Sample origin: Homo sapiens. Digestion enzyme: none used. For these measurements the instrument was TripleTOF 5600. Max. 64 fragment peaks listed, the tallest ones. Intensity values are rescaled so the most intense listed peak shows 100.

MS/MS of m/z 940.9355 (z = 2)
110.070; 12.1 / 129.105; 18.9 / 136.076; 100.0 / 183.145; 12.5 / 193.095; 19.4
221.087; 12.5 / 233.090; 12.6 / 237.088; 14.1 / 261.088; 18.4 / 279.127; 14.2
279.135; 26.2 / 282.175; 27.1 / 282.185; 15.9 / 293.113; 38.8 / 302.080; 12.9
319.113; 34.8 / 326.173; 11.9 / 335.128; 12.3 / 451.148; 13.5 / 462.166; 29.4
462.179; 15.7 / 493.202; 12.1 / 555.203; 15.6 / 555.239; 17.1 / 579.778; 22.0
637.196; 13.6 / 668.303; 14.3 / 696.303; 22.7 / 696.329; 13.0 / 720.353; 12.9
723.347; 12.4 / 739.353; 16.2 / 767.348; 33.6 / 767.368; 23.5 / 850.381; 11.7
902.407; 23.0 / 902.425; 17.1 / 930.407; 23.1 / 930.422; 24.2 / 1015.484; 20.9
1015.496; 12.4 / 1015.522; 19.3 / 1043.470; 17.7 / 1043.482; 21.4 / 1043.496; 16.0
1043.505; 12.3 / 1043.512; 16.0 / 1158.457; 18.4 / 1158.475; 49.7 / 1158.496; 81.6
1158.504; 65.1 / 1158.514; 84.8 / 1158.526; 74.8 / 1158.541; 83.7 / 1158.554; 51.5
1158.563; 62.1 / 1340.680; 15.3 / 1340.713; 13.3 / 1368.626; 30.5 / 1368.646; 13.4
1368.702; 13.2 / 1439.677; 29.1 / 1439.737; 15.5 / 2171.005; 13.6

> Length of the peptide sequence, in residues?
16 amino acid residues.

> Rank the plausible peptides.
RHGSEEAYIDPIAMEY (prob. 99%)

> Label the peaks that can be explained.
723.347: y6+
696.303: b6+
767.348: b7+
930.407: b8+
1043.496: b9+
1158.514: b10+
579.778: b10++
1368.646: b12+
1439.677: b13+
720.353: b13++
850.381: b15++
293.113: y2-H2O+
668.303: a6+
739.353: a7+
902.407: a8+
1015.496: a9+
282.185: internal PIA
326.173: internal IDP
110.070: imm H
136.076: imm Y